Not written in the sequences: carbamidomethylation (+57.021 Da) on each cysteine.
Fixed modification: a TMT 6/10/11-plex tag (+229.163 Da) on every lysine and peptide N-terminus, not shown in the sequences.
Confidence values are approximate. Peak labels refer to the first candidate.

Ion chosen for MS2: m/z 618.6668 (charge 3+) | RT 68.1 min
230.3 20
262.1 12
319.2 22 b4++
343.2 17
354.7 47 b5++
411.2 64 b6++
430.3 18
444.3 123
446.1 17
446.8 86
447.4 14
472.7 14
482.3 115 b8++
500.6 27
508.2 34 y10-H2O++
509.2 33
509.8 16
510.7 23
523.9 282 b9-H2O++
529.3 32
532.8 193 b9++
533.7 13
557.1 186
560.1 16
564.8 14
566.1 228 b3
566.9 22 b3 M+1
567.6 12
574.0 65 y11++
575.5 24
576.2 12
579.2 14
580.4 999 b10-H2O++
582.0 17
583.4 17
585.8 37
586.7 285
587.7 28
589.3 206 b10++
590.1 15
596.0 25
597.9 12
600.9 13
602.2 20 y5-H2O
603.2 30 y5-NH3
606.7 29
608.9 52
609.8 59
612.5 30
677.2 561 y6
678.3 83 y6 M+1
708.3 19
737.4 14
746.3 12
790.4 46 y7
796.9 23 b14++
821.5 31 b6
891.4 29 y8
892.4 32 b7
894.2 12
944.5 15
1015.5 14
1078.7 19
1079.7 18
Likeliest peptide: HQAAALAATLGPCTSR
Reliability: 99%
Monoisotopic mass: 1852.9781 Da; Error: +0.3 ppm; Share of listed intensity explained: 68%; From protein: Phosphatidylserine synthase (PAPYR_789, A0ABQ8UYB4); Location: 269-284

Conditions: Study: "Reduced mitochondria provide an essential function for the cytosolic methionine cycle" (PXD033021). Origin (species): Paratrimastix pyriformis. Conditions of this sample: material: cells; tmt channels: differential centrifugation subcellular fractions (LOPIT). Proteins were subjected to digestion with trypsin. Instrument: Orbitrap Fusion (fragmentation by CID). The fragment scans are low resolution (about ±0.5 m/z).